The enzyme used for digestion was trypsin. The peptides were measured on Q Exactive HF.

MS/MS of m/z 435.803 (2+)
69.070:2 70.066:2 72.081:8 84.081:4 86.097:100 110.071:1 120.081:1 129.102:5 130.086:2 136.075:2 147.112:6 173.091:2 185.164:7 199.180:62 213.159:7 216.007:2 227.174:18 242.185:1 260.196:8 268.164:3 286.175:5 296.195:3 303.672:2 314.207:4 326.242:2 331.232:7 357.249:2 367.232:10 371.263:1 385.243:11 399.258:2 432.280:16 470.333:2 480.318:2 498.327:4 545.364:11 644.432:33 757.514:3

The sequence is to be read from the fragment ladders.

A neutral mass of 869.591 Da follows from the precursor at m/z 435.803 with charge 2+.

Beginning at water plus a proton (19.018), read the y ions from the C-terminus:
y1 147.112: +128.094 = K
y2 260.196: +113.084 = L/I
y3 331.232: +71.036 = A
y4 432.280: +101.048 = T
y5 545.364: +113.084 = L/I
y6 644.432: +99.068 = V
y7 757.514: +113.082 = L/I
Difference between MH+ and the last y ion: 113.08 = L/I

b-ion series, N-terminus onward, starting at 1.007 (a proton):
b2 227.174: +226.167 = possibly L/I + L/I
b3 326.242: +99.068 = V

Peptide match LIVITALK; calc. mass 869.595 Da. The ladders do not distinguish L from I.

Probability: 0.99
Assigned peaks:
mz,ion
72.081,imm V
84.081,imm K-NH3
86.097,imm L/I
129.102,y1-H2O
130.086,y1-NH3
147.112,y1
173.091,int(TA)
185.164,int(IV-CO)
199.180,a2
213.159,int(IV)
227.174,b2
242.185,y2-H2O
260.196,y2
268.164,int(ITA-H2O)
286.175,int(ITA)
314.207,y3-NH3
326.242,b3
331.232,y3
385.243,int(VITA)
399.258,int(ITAL)
432.280,y4
545.364,y5
644.432,y6
757.514,y7